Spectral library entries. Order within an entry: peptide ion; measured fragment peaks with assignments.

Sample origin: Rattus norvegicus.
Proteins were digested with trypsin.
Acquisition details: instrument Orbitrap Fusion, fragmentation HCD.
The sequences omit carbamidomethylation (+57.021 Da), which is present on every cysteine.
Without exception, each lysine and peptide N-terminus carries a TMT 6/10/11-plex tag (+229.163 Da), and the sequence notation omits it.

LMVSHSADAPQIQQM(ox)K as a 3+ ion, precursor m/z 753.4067
(138.05 5)
(161.68 5)
(175.12 10)
(175.64 5)
(181.59 5)
(198.12 6) internal PQ-CO
(225.10 7) internal SH
(226.12 28) internal PQ
(230.17 100) cleaved tag
(230.18 7)
(238.99 5)
(248.18 69)
(248.19 6)
(251.94 6)
(295.19 7)
(298.15 8)
(301.24 10)
(310.08 7)
(315.26 9) a1
(329.24 7)
(343.25 16) b1
(376.28 40) y1
(380.85 6)
(385.23 23)
(390.23 15) b5-H2O 2+
(399.23 26) b5 2+
(408.55 8)
(411.16 6) internal HSAD
(428.75 9)
(433.74 29) b6-H2O 2+
(442.75 31) b6 2+
(455.26 9)
(457.92 6)
(459.31 29) y2-CH4SO
(467.84 7)
(473.73 6)
(474.30 27) b2
(478.26 9) b7 2+
(526.77 14) b8-H2O 2+
(535.78 65) b8 2+
(539.20 7)
(545.37 6) a3
(571.30 20) b9 2+
(573.36 31) b3
(587.37 25) y3-CH4SO
(632.40 9) a4
(642.39 12) b4-H2O
(651.37 11) y3
(660.40 70) b4
(683.85 8) b11 2+
(696.72 6)
(698.40 19)
(715.43 25) y4-CH4SO
(725.57 7)
(732.10 8)
(739.77 7)
(797.46 10) b5
(828.51 21) y5-CH4SO
(1053.62 9) y7-CH4SO
(1070.55 24) b8
(1172.08 7)
(1350.76 9)
(1453.65 8)
(1506.27 11)
Certainty: 0.99

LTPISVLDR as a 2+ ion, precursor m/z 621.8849
(158.09 12) y1-NH3
(159.11 5)
(173.15 5)
(175.12 100) y1
(176.16 4)
(183.15 14) internal PI-CO
(186.15 6)
(188.16 7)
(211.14 6) internal PI
(230.17 97) cleaved tag
(248.18 5)
(257.18 4)
(273.12 15) y2-NH3
(280.17 11) internal PIS-H2O
(290.15 7) y2
(298.18 15) internal PIS
(312.19 4) internal TPI
(315.26 36) a1
(343.25 54) b1
(362.23 5)
(371.24 5)
(376.28 4)
(379.23 11)
(381.21 5)
(386.20 13) y3-NH3
(397.24 8) internal PISV
(399.22 5) internal TPIS
(400.28 13)
(403.23 5) y3
(416.31 12) a2
(426.29 10) b2-H2O
(444.30 60) b2
(472.30 6)
(480.28 6)
(502.30 5) y4
(589.33 11) y5
(599.87 16)
(612.88 11) precursor-H2O 2+
(625.36 6) internal PISVLD
(626.44 10) a4
(654.44 23) b4
(702.42 5) y6
(713.48 7) a5
(723.46 26) b5-H2O
(741.47 46) b5
(782.44 7) y7-NH3
(799.47 55) y7
(812.54 7) a6
(822.53 8) b6-H2O
(840.54 17) b6
(856.49 17)
(900.51 29) y8
(953.62 5) b7
(1013.60 18)
(1040.61 6)
(1043.62 5)
(1044.62 5)
(1067.61 9)
(1068.65 12) b8
(1070.62 6)
(1084.64 41)
(1085.63 42)
(1087.65 34)
(1088.64 38)
Certainty: 0.99